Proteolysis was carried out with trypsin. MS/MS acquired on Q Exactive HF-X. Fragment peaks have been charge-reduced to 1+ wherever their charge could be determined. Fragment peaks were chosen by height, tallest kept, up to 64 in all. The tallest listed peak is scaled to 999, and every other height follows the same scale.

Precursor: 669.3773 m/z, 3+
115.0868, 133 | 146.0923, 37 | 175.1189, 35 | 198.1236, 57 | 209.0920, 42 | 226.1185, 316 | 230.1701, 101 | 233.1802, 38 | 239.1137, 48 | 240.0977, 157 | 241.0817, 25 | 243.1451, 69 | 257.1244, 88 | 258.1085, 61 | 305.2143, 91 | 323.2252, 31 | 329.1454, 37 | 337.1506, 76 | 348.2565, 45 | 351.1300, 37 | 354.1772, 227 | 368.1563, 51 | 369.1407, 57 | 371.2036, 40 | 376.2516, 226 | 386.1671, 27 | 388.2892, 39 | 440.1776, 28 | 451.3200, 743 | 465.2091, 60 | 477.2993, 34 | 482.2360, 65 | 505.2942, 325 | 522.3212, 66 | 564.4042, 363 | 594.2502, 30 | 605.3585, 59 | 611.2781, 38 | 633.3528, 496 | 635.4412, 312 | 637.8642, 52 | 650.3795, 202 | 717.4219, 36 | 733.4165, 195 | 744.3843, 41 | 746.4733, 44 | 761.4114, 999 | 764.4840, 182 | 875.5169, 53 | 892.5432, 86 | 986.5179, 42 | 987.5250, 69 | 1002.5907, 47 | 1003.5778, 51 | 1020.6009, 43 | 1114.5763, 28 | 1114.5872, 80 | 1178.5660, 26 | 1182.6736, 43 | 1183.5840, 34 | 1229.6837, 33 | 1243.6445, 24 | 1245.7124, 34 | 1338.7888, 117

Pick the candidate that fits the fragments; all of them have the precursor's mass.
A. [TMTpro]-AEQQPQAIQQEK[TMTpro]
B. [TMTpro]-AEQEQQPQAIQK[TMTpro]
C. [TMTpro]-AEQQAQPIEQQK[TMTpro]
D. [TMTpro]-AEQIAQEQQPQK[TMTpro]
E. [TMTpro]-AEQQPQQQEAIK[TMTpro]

E. Compare the matched b and y ions: 8 for A, 5 for B, 6 for C, 4 for D and 13 for E.

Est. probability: 99%
Ion assignments: 451.3200 is y1; 564.4042 is y2; 635.4412 is y3; 764.4840 is y4; 892.5432 is y5; 1020.6009 is y6; 1245.7124 is y8; 376.2516 is b1; 505.2942 is b2; 633.3528 is b3; 761.4114 is b4; 986.5179 is b6; 1114.5763 is b7; 746.4733 is y4-H2O; 875.5169 is y5-NH3; 1002.5907 is y6-H2O; 1003.5778 is y6-NH3; 744.3843 is b4-NH3; 348.2565 is a1; 477.2993 is a2; 605.3585 is a3; 733.4165 is a4; 198.1236 is internal-QP-CO; 226.1185 is internal-QP; 240.0977 is internal-EQ-H2O; 257.1244 is internal-QQ; 258.1085 is internal-EQ; 329.1454 is internal-QEA; 354.1772 is internal-QQP; 368.1563 is internal-EQQ-H2O; 386.1671 is internal-EQQ; 482.2360 is internal-QQPQ; 611.2781 is internal-PQQQE; 305.2143 is tag ion